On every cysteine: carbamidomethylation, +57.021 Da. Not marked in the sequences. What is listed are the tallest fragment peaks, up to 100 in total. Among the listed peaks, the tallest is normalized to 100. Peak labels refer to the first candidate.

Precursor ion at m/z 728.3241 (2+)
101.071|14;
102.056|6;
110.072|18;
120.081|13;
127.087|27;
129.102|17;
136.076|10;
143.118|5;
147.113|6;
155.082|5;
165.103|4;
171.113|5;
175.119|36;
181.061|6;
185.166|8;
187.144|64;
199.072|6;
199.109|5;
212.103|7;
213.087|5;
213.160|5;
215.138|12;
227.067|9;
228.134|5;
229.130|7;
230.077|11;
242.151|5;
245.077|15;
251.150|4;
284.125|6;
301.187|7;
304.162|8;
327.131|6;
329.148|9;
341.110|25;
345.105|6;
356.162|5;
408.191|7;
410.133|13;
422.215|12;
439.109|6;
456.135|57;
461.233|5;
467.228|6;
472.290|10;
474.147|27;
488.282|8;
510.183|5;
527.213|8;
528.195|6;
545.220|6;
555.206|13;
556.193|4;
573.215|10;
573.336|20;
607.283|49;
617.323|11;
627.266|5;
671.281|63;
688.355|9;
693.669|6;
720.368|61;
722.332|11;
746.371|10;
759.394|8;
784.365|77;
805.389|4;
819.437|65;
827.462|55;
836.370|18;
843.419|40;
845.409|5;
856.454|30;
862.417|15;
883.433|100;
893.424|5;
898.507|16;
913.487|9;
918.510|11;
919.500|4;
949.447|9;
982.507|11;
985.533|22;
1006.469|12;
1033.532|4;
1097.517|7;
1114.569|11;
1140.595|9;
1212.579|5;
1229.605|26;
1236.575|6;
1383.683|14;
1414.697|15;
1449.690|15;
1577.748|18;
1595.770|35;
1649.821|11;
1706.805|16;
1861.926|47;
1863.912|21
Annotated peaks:
- y1, 175.119
- y2, 304.162
- y3, 467.228
- y5, 671.281
- y6, 784.365
- y7, 883.433
- y8, 982.507
- b2, 245.077
- b4, 474.147
- b5, 573.215
- y5-CH4SO, 607.283
- y6-CH4SO, 720.368
- y7-CH4SO, 819.437
- y8-CH4SO, 918.510
- y9-CH4SO, 1033.532
- b2-H2O, 227.067
- b3-H2O, 341.110
- b4-H2O, 456.135
- b5-H2O, 555.206
- b5-NH3, 556.193
- a1, 102.056
- a5, 545.220
- int(NDV), 329.148
- int(DND), 345.105
- immonium Y, 136.076
Proposed peptides:
1. EDNDVVLGM[+15.9949]YER, 99%
Elemental formula: C60H94N16O24S
Monoisotopic mass: 1454.6348 Da
Mass error: -0.8 ppm
Share of listed intensity explained: 42%
Cleavages seen: 8 of 11
Measured neutral mass: 1454.634 Da

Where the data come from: The sample comes from Enterobacter cloacae. Experimental condition: strain: ATCC 23355; material: cell lysate; extract: streptavidin enrichment of click-labelled proteins. Cleaved with trypsin. Tandem mass spectra were obtained on Q Exactive Plus. Where isotope peaks gave a fragment's charge, it was converted to its singly charged m/z.